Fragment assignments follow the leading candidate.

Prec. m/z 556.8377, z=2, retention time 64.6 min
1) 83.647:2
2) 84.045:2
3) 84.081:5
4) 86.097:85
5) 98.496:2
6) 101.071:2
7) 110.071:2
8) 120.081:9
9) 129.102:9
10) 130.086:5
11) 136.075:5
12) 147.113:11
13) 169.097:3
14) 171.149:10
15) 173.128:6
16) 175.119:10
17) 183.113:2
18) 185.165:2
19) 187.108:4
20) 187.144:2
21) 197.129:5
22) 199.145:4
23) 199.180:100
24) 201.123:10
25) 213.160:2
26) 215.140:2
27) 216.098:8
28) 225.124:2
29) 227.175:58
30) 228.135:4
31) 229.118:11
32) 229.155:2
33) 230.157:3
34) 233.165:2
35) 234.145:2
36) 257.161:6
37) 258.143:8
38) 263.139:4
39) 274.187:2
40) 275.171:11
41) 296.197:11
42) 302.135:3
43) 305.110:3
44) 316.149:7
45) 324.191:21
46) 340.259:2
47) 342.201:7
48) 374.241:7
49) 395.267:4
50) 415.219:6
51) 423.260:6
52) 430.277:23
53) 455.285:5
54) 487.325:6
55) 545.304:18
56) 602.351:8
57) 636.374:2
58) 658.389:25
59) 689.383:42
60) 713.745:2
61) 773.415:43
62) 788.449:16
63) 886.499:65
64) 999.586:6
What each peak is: {"86.097": "immonium L/I", "171.149": "VV-CO internal", "175.119": "y1", "199.145": "VV internal", "199.180": "a2", "201.123": "LD-CO internal", "227.175": "b2", "229.118": "LD internal", "257.161": "y2-NH3", "274.187": "y2", "340.259": "b3", "342.201": "LLD internal", "430.277": "y4", "455.285": "b4", "545.304": "y5", "658.389": "y6", "773.415": "y7", "886.499": "y8", "999.586": "y9"}
Candidate: LLLDLDGVVR
How sure: 0.99
Theoretical neutral mass: 1111.6601 Da
Bonds covered: 8 of 9
From protein: Uncharacterized protein (PSYICH_LOCUS7294, A0A9P0CSV4)
Observed mass: 1111.661 Da

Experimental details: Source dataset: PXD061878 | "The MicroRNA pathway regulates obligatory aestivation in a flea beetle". Sample from Psylliodes chrysocephalus. Experimental condition: material: whole body, adult females (pool of 4). Digested with trypsin. Spectra from Q Exactive, fragmentation method HCD.